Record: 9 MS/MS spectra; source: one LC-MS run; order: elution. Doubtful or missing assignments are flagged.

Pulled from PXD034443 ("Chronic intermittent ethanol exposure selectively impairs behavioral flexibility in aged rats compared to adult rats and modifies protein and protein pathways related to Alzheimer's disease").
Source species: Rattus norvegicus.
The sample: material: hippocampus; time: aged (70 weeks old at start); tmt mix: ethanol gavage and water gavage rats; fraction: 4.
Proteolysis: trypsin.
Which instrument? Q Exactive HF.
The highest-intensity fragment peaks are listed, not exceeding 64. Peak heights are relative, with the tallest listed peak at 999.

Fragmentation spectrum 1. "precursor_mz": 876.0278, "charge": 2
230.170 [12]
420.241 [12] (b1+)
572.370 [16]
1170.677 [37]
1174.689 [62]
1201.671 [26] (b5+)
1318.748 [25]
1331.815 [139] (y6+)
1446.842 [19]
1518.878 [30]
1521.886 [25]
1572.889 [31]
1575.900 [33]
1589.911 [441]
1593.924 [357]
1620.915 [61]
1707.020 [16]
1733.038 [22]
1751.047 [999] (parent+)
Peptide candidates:
  [+304.2071]-DTK[+304.2071]PEVK[+304.2071] with a sodium ion in place of a proton (+21.982 Da); the site is not settled [0.35]

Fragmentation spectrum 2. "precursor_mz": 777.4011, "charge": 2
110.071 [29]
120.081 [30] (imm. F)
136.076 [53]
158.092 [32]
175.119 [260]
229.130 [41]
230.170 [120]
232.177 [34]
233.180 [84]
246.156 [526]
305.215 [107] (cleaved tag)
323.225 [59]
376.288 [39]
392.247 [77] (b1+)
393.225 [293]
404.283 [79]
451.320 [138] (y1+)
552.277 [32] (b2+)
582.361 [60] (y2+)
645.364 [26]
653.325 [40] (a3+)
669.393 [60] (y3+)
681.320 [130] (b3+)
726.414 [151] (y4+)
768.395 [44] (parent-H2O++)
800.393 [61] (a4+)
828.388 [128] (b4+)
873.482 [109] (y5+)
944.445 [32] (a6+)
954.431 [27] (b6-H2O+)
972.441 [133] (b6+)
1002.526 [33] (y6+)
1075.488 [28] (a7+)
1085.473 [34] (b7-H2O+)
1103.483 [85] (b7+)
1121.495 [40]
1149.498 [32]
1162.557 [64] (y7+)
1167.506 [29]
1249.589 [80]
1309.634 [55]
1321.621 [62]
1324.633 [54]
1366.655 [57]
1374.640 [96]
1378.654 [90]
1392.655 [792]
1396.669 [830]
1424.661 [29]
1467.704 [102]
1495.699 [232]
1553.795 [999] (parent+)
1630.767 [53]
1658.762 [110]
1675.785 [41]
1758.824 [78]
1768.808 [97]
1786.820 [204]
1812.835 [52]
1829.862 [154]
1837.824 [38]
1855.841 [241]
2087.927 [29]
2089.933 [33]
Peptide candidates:
  [+304.2071]-SC[+57.0215]EFGSMK[+304.2071] [0.99]
Calculated mass: 1552.7875 Da
Error: +0.1 ppm
Cleavages seen: 7 of 7
Protein: Solute carrier family 25 member 3 (Slc25a3, P16036)
Order not fixed by the main ion series: none

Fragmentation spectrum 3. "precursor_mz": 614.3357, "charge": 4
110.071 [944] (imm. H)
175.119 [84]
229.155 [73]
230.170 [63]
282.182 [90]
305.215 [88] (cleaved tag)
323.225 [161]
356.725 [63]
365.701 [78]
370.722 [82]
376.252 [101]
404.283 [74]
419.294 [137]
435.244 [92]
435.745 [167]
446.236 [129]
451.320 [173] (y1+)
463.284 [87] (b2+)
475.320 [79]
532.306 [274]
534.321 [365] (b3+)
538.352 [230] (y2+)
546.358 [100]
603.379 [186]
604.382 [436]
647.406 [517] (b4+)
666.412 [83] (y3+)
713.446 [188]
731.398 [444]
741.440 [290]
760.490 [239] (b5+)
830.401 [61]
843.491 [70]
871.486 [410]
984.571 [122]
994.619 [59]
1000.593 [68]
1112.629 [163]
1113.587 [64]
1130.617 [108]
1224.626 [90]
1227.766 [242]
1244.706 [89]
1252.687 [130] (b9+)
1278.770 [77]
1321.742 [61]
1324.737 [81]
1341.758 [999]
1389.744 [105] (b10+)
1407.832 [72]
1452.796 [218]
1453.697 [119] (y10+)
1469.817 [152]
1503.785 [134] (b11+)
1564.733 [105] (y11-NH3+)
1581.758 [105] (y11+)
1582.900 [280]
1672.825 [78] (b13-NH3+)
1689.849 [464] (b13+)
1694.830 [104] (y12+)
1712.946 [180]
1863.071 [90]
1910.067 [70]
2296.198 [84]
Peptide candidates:
  [+304.2071]-SAALLLQNDHNADVQSK[+304.2071] and a sodium ion in place of a proton (+21.982 Da), position not fixed by the fragments [0.90]

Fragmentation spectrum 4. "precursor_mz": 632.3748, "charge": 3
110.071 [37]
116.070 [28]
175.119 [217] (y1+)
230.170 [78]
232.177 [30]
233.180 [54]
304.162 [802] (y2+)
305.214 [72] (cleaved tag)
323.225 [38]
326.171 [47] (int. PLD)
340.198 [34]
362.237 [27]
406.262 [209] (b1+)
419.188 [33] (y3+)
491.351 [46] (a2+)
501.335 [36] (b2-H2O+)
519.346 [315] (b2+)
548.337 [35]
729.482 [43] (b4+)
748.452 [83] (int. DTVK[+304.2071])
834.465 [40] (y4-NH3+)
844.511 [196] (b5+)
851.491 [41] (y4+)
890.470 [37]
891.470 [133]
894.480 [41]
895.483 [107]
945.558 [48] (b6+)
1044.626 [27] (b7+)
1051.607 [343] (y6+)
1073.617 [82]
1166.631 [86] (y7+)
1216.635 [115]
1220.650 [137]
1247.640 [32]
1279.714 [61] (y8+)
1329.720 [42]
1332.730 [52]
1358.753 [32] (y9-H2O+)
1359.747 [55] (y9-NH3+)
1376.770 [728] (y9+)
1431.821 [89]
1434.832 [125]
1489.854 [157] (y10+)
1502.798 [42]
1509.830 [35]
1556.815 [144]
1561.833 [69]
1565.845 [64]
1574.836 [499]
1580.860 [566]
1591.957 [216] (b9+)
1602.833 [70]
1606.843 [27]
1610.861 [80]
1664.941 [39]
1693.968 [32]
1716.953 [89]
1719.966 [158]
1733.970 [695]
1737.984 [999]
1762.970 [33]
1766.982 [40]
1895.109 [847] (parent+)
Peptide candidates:
  [+304.2071]-TLPLDTVK[+304.2071]DER [0.99]
Calculated mass: 1894.1021 Da
Error: +0.3 ppm
Cleavages seen: 10 of 10
Protein: Microtubule-associated protein 2 (Map2, P15146)
Order not fixed by the main ion series: none

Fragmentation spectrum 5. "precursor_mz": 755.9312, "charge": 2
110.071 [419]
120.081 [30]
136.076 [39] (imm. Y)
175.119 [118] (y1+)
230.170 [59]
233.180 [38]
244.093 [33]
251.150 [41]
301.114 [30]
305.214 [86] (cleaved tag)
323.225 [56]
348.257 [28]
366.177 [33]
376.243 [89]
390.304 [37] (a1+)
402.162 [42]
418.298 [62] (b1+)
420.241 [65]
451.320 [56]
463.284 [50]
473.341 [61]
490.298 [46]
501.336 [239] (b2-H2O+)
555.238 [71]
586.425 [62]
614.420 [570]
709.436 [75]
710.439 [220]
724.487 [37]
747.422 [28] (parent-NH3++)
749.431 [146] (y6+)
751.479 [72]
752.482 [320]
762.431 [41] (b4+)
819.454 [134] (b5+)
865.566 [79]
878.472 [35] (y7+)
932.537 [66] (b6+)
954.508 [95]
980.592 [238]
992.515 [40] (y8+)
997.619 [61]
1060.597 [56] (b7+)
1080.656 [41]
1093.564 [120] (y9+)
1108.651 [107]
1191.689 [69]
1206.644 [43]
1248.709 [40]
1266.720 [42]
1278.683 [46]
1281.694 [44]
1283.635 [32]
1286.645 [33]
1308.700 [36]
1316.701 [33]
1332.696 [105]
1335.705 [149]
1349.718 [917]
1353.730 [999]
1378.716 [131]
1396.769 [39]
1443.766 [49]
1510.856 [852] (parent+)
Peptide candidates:
  [+304.2071]-LTNEGIQYLR [0.90]
Calculated mass: 1509.8476 Da
Error: +0.2 ppm
Cleavages seen: 8 of 9
Order not fixed by the main ion series: Y8-L9

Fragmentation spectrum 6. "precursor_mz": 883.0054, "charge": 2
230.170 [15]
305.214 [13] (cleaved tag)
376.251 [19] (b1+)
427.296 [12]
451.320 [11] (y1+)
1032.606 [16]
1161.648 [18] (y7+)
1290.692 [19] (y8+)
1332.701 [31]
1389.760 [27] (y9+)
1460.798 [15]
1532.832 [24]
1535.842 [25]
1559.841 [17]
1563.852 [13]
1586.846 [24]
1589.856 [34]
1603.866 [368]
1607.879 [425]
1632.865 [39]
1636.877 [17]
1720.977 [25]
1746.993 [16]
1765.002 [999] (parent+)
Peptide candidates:
  [+304.2071]-AVEEMITITK[+304.2071] + a sodium ion in place of a proton (+21.982 Da) (site open) [0.40]

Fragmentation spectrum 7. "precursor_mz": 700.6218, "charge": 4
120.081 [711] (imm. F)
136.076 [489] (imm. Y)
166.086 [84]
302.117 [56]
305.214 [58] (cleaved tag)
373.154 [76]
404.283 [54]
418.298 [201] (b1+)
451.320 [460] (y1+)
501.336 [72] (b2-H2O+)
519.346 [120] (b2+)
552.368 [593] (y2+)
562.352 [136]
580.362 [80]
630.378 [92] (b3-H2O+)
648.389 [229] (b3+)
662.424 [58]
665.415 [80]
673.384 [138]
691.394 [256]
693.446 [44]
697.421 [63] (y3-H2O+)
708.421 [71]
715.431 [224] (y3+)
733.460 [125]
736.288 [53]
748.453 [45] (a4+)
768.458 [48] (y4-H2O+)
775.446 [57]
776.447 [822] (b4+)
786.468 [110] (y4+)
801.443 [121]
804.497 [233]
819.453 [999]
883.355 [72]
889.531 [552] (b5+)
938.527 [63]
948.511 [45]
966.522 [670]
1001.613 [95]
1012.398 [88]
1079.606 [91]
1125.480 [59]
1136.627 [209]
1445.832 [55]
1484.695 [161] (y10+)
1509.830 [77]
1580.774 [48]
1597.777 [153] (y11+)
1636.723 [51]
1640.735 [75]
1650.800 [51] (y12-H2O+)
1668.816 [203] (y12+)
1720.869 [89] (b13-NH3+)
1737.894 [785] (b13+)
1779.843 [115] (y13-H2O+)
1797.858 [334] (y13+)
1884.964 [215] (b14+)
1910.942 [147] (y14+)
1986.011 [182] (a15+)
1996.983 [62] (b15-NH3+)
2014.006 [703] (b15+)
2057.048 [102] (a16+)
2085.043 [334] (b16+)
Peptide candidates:
  [+304.2071]-ITEQLIEAINNGDFEAYTK[+304.2071] plus a sodium ion in place of a proton (+21.982 Da), site not determined [0.90]

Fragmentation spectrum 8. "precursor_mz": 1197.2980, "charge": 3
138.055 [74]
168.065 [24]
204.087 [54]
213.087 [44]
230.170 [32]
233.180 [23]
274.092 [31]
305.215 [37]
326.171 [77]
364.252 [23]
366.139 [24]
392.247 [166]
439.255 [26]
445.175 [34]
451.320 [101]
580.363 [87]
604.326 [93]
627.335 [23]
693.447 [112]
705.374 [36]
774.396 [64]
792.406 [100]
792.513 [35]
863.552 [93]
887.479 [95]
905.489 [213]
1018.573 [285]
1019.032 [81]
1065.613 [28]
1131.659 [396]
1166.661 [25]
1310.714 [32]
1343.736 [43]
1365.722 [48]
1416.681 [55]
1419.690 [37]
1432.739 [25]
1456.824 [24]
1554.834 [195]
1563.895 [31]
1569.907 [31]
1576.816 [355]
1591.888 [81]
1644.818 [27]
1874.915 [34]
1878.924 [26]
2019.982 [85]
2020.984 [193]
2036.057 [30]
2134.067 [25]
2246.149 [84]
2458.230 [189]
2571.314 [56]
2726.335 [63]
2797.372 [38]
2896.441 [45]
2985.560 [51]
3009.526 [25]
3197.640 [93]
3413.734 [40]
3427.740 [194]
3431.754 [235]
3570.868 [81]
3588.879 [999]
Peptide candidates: no confident match

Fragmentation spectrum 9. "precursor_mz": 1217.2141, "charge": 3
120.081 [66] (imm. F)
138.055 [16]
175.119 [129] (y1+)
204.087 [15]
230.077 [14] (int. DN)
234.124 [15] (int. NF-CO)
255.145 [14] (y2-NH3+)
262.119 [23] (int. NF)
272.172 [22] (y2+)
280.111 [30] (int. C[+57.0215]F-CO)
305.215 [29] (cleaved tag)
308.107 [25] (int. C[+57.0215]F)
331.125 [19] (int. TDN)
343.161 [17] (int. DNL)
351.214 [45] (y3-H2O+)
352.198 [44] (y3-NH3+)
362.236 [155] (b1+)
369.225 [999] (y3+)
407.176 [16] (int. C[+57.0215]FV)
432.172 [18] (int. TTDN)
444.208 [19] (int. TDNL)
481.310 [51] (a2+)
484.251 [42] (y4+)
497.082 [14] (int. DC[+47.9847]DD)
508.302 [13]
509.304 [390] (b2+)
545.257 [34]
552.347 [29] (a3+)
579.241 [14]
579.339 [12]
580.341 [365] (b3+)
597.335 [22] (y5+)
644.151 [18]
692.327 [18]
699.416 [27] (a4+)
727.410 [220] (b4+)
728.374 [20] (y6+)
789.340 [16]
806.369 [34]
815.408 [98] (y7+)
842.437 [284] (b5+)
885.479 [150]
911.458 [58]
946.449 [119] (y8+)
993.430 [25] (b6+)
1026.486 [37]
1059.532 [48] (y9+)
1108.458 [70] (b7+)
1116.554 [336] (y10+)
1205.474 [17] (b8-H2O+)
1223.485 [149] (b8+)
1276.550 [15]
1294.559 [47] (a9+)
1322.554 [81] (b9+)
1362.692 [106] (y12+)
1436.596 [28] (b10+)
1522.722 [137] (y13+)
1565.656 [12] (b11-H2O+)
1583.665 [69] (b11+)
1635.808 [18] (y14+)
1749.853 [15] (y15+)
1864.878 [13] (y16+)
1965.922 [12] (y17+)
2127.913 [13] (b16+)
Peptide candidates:
  [+304.2071]-GFAFDC[+47.9847]DDVNFTTDNLC[+57.0215]FVGLMSMIDPPR [0.90]
Calculated mass: 3648.6206 Da
Error: -0.0 ppm
Cleavages seen: 27 of 28
Protein: Sodium/potassium-transporting ATPase subunit alpha-3 (Atp1a3, P06687)
Order not fixed by the main ion series: F18-V19